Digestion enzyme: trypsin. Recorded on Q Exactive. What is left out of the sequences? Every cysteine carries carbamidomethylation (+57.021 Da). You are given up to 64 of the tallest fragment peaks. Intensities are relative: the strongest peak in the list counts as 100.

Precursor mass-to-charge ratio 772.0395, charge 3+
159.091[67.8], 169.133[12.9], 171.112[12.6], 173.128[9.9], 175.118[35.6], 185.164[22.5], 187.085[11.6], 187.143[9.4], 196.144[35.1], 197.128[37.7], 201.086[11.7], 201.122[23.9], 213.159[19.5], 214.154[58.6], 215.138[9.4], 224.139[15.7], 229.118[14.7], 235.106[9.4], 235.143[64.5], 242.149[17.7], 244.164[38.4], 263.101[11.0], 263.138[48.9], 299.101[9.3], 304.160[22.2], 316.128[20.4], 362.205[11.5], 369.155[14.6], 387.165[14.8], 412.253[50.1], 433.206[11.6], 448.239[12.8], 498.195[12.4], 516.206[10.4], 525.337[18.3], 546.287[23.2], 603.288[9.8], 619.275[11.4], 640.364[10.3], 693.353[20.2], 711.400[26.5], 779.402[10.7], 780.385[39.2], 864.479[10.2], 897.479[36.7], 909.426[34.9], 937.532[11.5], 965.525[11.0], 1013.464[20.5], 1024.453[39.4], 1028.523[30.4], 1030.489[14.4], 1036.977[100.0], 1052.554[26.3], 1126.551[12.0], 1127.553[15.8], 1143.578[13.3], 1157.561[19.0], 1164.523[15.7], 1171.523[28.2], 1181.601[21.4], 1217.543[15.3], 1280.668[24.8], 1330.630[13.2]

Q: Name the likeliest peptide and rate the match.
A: QLPFRSDEGLFDESFIEER
Probability: 0.99

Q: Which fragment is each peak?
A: 175.12 is y1, 214.15 is a2, 224.14 is b2-H2O, 242.15 is b2, 304.16 is y2, 433.21 is y3, 546.29 is y4, 603.29 is internal-PFRSD, 693.35 is y5, 780.39 is y6, 909.43 is y7, 1013.46 is b9-NH3, 1024.45 is y8, 1030.49 is b9, 1036.98 is y17++, 1126.55 is b10-NH3, 1127.55 is b10-NH3 iso1, 1143.58 is b10, 1171.52 is y9